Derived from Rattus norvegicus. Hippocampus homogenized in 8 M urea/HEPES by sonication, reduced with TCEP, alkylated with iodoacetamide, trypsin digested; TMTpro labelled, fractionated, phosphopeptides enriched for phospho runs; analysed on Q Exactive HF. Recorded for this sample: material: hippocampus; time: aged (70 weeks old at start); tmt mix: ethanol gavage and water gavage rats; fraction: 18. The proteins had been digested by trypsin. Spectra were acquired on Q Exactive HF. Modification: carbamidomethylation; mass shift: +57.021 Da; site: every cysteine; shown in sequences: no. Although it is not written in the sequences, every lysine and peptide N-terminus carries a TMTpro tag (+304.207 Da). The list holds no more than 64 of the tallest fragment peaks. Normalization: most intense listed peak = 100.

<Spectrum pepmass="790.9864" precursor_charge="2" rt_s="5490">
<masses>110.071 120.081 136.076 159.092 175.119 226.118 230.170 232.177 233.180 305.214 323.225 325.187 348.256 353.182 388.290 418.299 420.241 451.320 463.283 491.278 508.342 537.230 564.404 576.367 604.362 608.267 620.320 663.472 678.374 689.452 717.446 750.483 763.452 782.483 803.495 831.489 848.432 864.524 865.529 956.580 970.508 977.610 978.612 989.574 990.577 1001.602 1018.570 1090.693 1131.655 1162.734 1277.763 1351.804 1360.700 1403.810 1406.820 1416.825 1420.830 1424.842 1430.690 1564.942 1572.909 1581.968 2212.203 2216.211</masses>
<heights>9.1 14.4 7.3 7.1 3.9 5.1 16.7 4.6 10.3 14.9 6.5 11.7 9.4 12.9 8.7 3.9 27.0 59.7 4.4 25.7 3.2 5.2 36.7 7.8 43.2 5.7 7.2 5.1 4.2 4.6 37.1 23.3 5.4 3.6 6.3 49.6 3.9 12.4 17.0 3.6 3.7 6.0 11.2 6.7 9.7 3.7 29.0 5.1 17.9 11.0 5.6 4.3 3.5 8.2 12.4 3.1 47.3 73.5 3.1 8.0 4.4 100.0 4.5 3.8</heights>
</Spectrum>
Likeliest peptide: DALLNWLK 99%
Mods: only the fixed ones | Theoretical neutral mass: 1579.9583 Da | Intensity explained: 40% | Bonds covered: 7 of 7 | Observed mass: 1579.958 Da | Order not fixed by the main ion series: none
Peak annotations: y1 at 451.32, y2 at 564.40, y3 at 750.48, y4 at 864.52, y5 at 977.61, y6 at 1090.69, b1 at 420.24, b2 at 491.28, b3 at 604.36, b4 at 717.45, b5 at 831.49, a2 at 463.28, a3 at 576.37, a4 at 689.45, a5 at 803.50, Imm-W at 159.09, cleaved tag at 305.21